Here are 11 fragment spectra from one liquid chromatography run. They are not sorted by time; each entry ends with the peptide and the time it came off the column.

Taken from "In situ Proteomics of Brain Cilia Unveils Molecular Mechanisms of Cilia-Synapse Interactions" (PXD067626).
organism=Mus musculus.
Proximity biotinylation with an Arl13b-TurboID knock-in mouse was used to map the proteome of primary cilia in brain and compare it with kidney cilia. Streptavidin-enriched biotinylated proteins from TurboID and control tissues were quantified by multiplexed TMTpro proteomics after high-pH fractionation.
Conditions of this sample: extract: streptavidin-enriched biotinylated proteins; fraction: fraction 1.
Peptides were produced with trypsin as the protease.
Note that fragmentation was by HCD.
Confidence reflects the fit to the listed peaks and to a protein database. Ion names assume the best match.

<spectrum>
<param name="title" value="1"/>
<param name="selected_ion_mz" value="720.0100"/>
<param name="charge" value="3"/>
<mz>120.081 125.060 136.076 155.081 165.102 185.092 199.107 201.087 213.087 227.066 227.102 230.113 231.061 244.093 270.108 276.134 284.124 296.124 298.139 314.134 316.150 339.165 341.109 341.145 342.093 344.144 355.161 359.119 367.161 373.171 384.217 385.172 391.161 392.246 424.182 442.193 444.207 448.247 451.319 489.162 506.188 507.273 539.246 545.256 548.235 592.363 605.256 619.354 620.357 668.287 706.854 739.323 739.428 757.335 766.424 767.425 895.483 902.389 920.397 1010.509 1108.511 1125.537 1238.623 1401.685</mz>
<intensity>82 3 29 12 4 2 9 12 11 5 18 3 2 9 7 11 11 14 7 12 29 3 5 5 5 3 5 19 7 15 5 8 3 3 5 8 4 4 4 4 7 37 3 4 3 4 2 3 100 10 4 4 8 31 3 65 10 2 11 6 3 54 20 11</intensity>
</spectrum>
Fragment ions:
  120.081 Imm-F
  136.076 Imm-Y
  155.081 int(GP)
  185.092 int(PD-CO)
  199.107 int(PE-CO)
  201.087 y(2)-H2O
  213.087 int(PD)
  227.102 int(PE)
  230.113 int(TAG)
  231.061 int(DD)
  244.093 int(QD)
  276.134 int(FQ)
  284.124 int(GPE)
  296.124 int(PDT-H2O)
  298.139 y(3)-H2O
  314.134 int(PDT)
  316.150 y(3)
  344.144 int(DDL)
  355.161 y(4)-H2O
  359.119 int(QDD)
  373.171 y(4)
  385.172 int(PDTA)
  391.161 int(FQD)
  392.246 b(1)
  442.193 int(PDTAG)
  444.207 y(5)
  506.188 int(FQDD)
  507.273 b(2)
  539.246 int(PDTAGP)
  545.256 y(6)
  592.363 a(3)
  620.357 b(3)
  739.323 y(8)-H2O
  739.428 a(4)
  757.335 y(8)
  767.425 b(4)
  895.483 b(5)
  902.389 y(9)-H2O
  920.397 y(9)
  1010.509 b(6)
  1108.511 b(7)-NH3
  1125.537 b(7)
  1238.623 b(8)
  1401.685 b(9)
Candidate sequences:
* (+304.21)-SDLFQDDLYPDTAGPEA, very high
Eluted at 74.5 min

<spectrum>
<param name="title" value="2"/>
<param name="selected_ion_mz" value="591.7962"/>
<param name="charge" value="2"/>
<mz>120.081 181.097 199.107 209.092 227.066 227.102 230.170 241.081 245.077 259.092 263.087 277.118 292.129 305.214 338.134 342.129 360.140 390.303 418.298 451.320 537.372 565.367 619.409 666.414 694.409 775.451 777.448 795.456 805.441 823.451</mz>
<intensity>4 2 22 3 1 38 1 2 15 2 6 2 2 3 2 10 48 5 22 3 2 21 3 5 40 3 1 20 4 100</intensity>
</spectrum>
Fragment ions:
  120.081 Imm-F
  199.107 int(EP-CO)
  209.092 int(EP-H2O)
  227.102 int(EP)
  241.081 int(EE-H2O)
  245.077 y(2)-H2O
  259.092 int(EE)
  263.087 y(2)
  277.118 int(FE)
  305.214 tag ion
  342.129 y(3)-H2O
  360.140 y(3)
  390.303 a(1)
  418.298 b(1)
  537.372 a(2)
  565.367 b(2)
  666.414 a(3)
  694.409 b(3)
  795.456 a(4)
  805.441 b(4)-H2O
  823.451 b(4)
Candidate sequences:
* (+304.21)-LFEEPED, very high
Eluted at 60.3 min

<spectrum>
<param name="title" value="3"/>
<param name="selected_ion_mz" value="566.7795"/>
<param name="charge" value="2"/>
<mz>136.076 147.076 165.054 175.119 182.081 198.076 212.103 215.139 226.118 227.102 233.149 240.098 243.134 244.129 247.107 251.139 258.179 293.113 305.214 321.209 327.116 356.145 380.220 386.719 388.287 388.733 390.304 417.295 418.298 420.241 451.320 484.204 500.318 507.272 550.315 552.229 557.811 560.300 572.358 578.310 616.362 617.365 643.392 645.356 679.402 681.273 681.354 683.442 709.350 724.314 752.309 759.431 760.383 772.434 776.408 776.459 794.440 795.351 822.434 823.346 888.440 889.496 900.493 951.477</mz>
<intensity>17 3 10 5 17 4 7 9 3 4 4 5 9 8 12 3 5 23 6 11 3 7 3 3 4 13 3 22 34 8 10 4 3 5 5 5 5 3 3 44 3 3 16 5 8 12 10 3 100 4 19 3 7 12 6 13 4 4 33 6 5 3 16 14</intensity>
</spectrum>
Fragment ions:
  136.076 Imm-Y
  182.081 y(1)
  215.139 int(LE-CO)
  243.134 int(LE)
  293.113 y(2)-H2O
  305.214 tag ion
  420.241 b(1)
  507.272 b(2)
  550.315 a(3)
  560.300 b(3)-H2O
  578.310 b(3)
  681.354 a(4)
  709.350 b(4)
  794.440 a(5)
  822.434 b(5)
  951.477 b(6)
Candidate sequences:
* (+304.21)-DSAMLEY, very high
Eluted at 53.7 min

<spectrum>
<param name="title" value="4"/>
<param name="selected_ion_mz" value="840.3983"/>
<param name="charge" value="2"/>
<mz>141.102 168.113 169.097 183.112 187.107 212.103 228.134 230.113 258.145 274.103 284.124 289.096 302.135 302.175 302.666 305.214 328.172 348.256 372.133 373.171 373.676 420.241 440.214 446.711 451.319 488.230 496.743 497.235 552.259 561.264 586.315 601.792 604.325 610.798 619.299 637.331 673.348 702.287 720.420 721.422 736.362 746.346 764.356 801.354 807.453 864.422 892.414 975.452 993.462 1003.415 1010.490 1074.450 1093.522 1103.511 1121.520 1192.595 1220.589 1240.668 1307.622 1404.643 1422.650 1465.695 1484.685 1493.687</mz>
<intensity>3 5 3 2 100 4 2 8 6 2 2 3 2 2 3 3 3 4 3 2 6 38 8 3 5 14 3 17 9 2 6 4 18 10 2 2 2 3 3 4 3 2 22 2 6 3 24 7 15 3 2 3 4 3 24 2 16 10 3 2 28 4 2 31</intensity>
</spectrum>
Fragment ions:
  169.097 y(2)-H2O
  187.107 y(2)
  212.103 int(QT-H2O)
  228.134 int(QV)
  230.113 int(QT)
  258.145 y(3)
  274.103 int(SDA)
  284.124 int(DAP)
  289.096 int(C(+57.02)Q)
  302.135 int(VSD)
  305.214 tag ion
  373.171 y(4)
  420.241 b(1)
  586.315 b(3)-H2O
  604.325 b(3)
  702.287 int(PSC(+57.02)QTQ)
  736.362 a(4)
  746.346 b(4)-H2O
  764.356 b(4)
  864.422 a(5)
  892.414 b(5)
  975.452 b(6)-H2O
  993.462 b(6)
  1093.522 a(7)
  1103.511 b(7)-H2O
  1121.520 b(7)
  1192.595 a(8)
  1220.589 b(8)
  1307.622 b(9)
  1404.643 b(10)-H2O
  1422.650 b(10)
  1465.695 a(11)
  1493.687 b(11)
Candidate sequences:
* (+304.21)-DPSC(+57.02)QTQVSDAPA, very high
Eluted at 24.9 min

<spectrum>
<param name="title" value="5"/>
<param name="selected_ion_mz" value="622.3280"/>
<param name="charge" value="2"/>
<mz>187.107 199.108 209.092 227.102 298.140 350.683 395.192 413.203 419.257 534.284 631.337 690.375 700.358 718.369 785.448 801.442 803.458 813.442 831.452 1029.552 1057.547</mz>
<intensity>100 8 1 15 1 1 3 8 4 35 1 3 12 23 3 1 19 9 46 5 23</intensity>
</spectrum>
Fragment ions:
  187.107 y(2)
  199.108 int(PE-CO)
  209.092 int(PE-H2O)
  227.102 int(PE)
  298.140 y(3)-H2O
  395.192 y(4)-H2O
  413.203 y(4)
  419.257 b(1)
  534.284 b(2)
  631.337 b(3)
  690.375 a(4)
  700.358 b(4)-H2O
  718.369 b(4)
  803.458 a(5)
  813.442 b(5)-H2O
  831.452 b(5)
  1029.552 a(7)
  1057.547 b(7)
Candidate sequences:
* (+304.21)-NDPSLPEPA, very high
Eluted at 43.4 min

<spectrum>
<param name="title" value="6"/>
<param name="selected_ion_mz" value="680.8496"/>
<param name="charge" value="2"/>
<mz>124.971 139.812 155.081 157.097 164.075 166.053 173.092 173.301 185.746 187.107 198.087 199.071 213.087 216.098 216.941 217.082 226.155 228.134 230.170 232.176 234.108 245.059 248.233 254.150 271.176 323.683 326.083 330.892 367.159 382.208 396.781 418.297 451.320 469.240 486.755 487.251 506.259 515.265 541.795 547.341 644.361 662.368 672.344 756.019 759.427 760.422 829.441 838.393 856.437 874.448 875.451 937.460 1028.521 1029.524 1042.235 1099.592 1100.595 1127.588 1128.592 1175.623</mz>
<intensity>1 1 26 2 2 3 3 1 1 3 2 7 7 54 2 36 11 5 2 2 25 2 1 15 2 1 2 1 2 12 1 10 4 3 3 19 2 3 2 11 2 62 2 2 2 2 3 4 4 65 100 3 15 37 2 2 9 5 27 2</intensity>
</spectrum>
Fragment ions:
  155.081 int(PG)
  157.097 int(GV)
  213.087 int(DP)
  216.098 y(2)-H2O
  217.082 y(2)-NH3
  228.134 int(VQ)
  234.108 y(2)
  254.150 int(PGV)
  367.159 int(PDPG)
  382.208 int(PGVQ)
  418.297 b(1)
  469.240 y(5)-H2O
  487.251 y(5)
  547.341 b(2)
  644.361 b(3)-H2O
  662.368 b(3)
  759.427 b(4)
  856.437 b(5)-H2O
  874.448 b(5)
  1028.521 b(7)
  1099.592 a(8)
  1127.588 b(8)
Candidate sequences:
* (+304.21)-LEDPDPGVQS, very high
Eluted at 41.1 min

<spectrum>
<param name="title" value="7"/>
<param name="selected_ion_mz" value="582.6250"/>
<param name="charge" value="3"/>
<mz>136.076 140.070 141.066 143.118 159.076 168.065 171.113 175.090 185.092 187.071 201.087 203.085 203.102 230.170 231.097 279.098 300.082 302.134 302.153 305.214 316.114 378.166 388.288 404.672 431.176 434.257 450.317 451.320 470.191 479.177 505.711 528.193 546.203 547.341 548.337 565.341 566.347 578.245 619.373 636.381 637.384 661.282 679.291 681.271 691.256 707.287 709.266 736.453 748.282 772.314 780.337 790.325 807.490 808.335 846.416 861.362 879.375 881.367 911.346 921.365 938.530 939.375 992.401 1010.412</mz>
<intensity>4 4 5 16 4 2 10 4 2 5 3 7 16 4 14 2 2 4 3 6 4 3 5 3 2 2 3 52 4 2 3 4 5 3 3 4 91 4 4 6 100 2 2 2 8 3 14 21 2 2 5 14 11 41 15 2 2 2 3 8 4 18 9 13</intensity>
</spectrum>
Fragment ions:
  136.076 Imm-Y
  143.118 int(AV-CO)
  159.076 int(AD-CO)
  171.113 int(AV)
  175.090 int(MA-CO)
  187.071 int(AD)
  201.087 int(EA)
  203.085 int(MA)
  203.102 a(2)
  231.097 b(2)
  279.098 int(DY)
  302.134 b(3)
  302.153 int(VMA)
  305.214 tag ion
  316.114 int(AED)
  378.166 int(DYV)
  431.176 b(4)
  451.320 y(1)
  479.177 int(AEDY)
  528.193 b(5)-H2O
  546.203 b(5)
  548.337 y(2)-H2O
  566.347 y(2)
  619.373 y(3)-H2O
  637.384 y(3)
  681.271 a(6)
  691.256 b(6)-H2O
  709.266 b(6)
  736.453 y(4)
  780.337 a(7)
  790.325 b(7)-H2O
  807.490 y(5)
  808.335 b(7)
  921.365 b(8)-H2O
  938.530 y(6)
  939.375 b(8)
  992.401 b(9)-H2O
  1010.412 b(9)
Candidate sequences:
* TEAEDYVMAVADK(+304.21), very high
Eluted at 67.1 min

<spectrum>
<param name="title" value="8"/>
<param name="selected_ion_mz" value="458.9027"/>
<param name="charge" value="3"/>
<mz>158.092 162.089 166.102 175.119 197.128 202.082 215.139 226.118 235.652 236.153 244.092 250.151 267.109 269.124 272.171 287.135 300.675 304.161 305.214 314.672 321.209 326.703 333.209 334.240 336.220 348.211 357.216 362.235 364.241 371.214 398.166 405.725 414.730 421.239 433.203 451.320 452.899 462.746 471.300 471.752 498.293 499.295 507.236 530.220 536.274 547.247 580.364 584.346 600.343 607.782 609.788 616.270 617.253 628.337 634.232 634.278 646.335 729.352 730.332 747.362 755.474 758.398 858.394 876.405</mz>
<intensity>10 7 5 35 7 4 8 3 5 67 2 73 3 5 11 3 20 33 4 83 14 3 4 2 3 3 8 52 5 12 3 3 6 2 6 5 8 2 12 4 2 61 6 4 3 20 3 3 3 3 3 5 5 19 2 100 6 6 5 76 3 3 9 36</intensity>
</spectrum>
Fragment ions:
  158.092 y(1)-NH3
  175.119 y(1)
  202.082 int(SN)
  244.092 int(NE)
  250.151 b(2) 2+
  267.109 int(HE)
  287.135 y(2)-NH3
  304.161 y(2)
  305.214 tag ion
  314.672 b(3) 2+
  334.240 a(1)
  362.235 b(1)
  371.214 b(4) 2+
  405.725 b(5)-H2O 2+
  414.730 b(5) 2+
  433.203 y(3)
  452.899 precursor-H2O 3+
  462.746 b(6)-H2O 2+
  471.300 a(2)
  471.752 b(6) 2+
  499.295 b(2)
  507.236 y(8) 2+
  530.220 y(4)-NH3
  536.274 b(7) 2+
  547.247 y(4)
  600.343 a(3)
  616.270 y(5)-H2O
  617.253 y(5)-NH3
  628.337 b(3)
  634.278 y(5)
  729.352 y(6)-H2O
  730.332 y(6)-NH3
  747.362 y(6)
  858.394 y(7)-H2O
  876.405 y(7)
Candidate sequences:
* (+304.21)-GHELSNEER, very high
Eluted at 7.6 min

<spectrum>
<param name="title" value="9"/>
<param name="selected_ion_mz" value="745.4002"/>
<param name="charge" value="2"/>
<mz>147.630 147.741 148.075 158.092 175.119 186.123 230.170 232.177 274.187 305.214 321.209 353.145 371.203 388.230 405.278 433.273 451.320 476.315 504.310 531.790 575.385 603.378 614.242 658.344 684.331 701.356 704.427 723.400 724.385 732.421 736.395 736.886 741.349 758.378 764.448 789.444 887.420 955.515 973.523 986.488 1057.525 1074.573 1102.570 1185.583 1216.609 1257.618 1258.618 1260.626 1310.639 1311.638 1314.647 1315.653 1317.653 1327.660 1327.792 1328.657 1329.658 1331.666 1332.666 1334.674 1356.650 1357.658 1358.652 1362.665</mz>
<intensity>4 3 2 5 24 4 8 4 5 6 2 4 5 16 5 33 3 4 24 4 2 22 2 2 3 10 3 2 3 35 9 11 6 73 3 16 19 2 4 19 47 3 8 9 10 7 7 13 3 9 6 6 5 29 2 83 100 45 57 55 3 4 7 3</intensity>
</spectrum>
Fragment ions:
  158.092 y(1)-NH3
  175.119 y(1)
  274.187 y(2)
  305.214 tag ion
  371.203 y(3)-NH3
  388.230 y(3)
  405.278 a(1)
  433.273 b(1)
  476.315 a(2)
  504.310 b(2)
  575.385 a(3)
  603.378 b(3)
  684.331 y(6)-NH3
  701.356 y(6)
  704.427 a(4)
  732.421 b(4)
  736.395 precursor-H2O 2+
  736.886 precursor-NH3 2+
  741.349 y(7)-NH3
  758.378 y(7)
  789.444 b(5)
  887.420 y(8)
  955.515 b(7)-H2O
  973.523 b(7)
  986.488 y(9)
  1057.525 y(10)
  1074.573 a(8)
  1102.570 b(8)
  1216.609 b(9)
Candidate sequences:
* (+304.21)-QAVEGPSENVR, very high
Eluted at 18.5 min

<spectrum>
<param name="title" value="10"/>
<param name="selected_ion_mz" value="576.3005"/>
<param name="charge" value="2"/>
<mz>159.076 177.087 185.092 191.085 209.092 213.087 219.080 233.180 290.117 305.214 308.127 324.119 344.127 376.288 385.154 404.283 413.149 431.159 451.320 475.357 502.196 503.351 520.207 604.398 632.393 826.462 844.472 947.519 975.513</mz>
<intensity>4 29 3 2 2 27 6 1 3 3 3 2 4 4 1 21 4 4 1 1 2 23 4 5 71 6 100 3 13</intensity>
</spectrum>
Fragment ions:
  159.076 y(2)-H2O
  177.087 y(2)
  185.092 int(PD-CO)
  191.085 int(MS-CO)
  213.087 int(PD)
  219.080 int(MS)
  290.117 y(3)-H2O
  305.214 tag ion
  308.127 y(3)
  344.127 int(PDM)
  376.288 a(1)
  404.283 b(1)
  431.159 int(PDMS)
  475.357 a(2)
  502.196 y(5)-H2O
  503.351 b(2)
  520.207 y(5)
  604.398 a(3)
  632.393 b(3)
  826.462 b(5)-H2O
  844.472 b(5)
  947.519 a(6)
  975.513 b(6)
Candidate sequences:
* (+304.21)-VVEPDMSA, very high
Eluted at 46.6 min

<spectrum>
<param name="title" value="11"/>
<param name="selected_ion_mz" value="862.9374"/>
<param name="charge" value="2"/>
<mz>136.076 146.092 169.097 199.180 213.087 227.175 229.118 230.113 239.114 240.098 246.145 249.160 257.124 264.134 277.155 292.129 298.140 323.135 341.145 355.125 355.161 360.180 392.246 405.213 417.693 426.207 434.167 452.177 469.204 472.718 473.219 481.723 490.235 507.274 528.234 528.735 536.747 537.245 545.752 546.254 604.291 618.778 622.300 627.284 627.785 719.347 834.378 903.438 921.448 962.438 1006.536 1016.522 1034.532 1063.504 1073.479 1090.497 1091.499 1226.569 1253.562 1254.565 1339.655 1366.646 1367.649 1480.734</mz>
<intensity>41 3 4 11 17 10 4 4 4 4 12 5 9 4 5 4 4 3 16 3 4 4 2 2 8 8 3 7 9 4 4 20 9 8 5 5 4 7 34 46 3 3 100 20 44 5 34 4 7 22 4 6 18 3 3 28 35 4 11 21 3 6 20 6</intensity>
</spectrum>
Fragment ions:
  136.076 Imm-Y
  229.118 y(2)-NH3
  246.145 y(2)
  341.145 int(PDQ)
  392.246 b(1)
  405.213 int(QYL)
  469.204 int(PDQQ)
  507.274 b(2)
  604.291 b(3)-H2O
  622.300 b(3)
  719.347 b(4)
  834.378 b(5)
  962.438 b(6)
  1073.479 b(7)-NH3
  1090.497 b(7)
  1091.499 b(7) M+1
  1253.562 b(8)
  1366.646 b(9)
Candidate sequences:
* (+304.21)-SDDPDQQYLILN, very high
Eluted at 66.7 min